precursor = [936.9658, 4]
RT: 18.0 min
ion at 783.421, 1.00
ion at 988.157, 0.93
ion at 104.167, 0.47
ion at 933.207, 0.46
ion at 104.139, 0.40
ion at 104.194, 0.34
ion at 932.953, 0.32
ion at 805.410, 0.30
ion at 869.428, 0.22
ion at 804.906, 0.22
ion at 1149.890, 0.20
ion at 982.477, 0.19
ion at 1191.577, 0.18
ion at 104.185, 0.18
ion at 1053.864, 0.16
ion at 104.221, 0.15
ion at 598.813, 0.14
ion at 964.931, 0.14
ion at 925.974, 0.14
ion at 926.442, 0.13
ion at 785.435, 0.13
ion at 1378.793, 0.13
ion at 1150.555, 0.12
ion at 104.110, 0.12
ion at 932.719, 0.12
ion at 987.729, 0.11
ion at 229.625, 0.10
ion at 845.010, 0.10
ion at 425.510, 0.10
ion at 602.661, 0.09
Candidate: AARPHLEHQRPAEDEPEEPARETVTDPVPWER
Chance of being right: 0.60
Fragment matches: [(783.42, "y6"), (804.91, "b14++"), (805.41, "b14++ 13C"), (869.43, "b15++"), (982.48, "b17++")]

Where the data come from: Conditions of this sample: material: cells; genotype: wild type; treatment: electron donor: ethanol; dose: 20 mM; medium: sulfate basal medium with cobalt and vitamin B12; time: mid-exponential phase. Digestion enzyme: trypsin. Measured on Orbitrap Exploris 480 (HCD).